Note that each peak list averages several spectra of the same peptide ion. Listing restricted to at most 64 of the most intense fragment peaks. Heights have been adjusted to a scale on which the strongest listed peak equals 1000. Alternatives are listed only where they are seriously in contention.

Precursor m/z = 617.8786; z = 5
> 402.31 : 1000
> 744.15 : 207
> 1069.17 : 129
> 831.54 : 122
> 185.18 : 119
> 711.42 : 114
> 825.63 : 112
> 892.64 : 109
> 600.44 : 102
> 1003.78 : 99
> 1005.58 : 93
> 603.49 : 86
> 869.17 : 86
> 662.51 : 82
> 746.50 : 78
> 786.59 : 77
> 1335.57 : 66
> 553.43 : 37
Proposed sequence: LPVTHIGDELHHSGWNSC(cam)SSC(cam)HGDPSAK
Certainty: probable
PTMs: carbamidomethylation on C18 and carbamidomethylation on C21; Monoisotopic mass: 3084.3567 Da; Share of listed intensity explained: 60%; Backbone bonds with an ion: 6 of 27; Order taken from the database: L1-T4, H5-H12, G14-S17, C18-C21, H22-D24, P25-K28
Interpreted peaks: 402.31 y4; 711.42 y7; 603.49 y11 2+; 825.63 y15 2+; 869.17 y16 2+; 892.64 y24 3+; 831.54 b15-H2O 2+

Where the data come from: Sample origin: Zea mays. Peptides were fragmented with HCD. Low-resolution MS/MS; allow 0.5 m/z on fragment masses.